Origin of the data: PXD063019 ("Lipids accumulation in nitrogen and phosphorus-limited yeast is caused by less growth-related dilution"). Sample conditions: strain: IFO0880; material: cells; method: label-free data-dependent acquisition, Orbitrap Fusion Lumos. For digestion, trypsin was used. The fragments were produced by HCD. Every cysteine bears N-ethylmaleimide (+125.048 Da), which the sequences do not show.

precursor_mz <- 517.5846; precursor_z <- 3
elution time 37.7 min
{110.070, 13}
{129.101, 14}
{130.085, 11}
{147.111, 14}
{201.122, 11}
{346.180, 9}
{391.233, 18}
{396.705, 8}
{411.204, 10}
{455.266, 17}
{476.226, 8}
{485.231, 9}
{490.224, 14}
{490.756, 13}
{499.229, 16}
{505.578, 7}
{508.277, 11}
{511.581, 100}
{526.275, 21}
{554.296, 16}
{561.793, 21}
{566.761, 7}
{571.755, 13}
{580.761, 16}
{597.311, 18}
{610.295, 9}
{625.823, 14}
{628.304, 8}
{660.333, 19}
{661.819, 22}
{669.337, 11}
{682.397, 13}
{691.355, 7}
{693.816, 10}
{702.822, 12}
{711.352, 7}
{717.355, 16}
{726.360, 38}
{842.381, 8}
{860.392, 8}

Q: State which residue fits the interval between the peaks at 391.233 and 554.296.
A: Here the gap is 163.063, a match for tyrosine (Y) with its residue mass of 163.063.

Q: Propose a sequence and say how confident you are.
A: EVQRDMTHYPFK, 99%

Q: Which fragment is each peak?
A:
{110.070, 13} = immonium H
{129.101, 14} = y1-H2O
{130.085, 11} = y1-NH3
{147.111, 14} = y1
{201.122, 11} = a2
{346.180, 9} = y5^2+
{391.233, 18} = y3
{396.705, 8} = y6^2+
{411.204, 10} = unassigned
{455.266, 17} = unassigned
{476.226, 8} = unassigned
{485.231, 9} = unassigned
{490.224, 14} = b8-H2O^2+
{490.756, 13} = unassigned
{499.229, 16} = b8^2+
{505.578, 7} = unassigned
{508.277, 11} = unassigned
{511.581, 100} = precursor-H2O^3+
{526.275, 21} = unassigned
{554.296, 16} = y4
{561.793, 21} = unassigned
{566.761, 7} = unassigned
{571.755, 13} = b9-H2O^2+
{580.761, 16} = b9^2+
{597.311, 18} = unassigned
{610.295, 9} = b5-H2O
{625.823, 14} = unassigned
{628.304, 8} = b5
{660.333, 19} = unassigned
{661.819, 22} = y10^2+
{669.337, 11} = unassigned
{682.397, 13} = unassigned
{691.355, 7} = y5
{693.816, 10} = b11-H2O^2+
{702.822, 12} = b11^2+
{711.352, 7} = y11^2+
{717.355, 16} = unassigned
{726.360, 38} = unassigned
{842.381, 8} = b7-H2O
{860.392, 8} = b7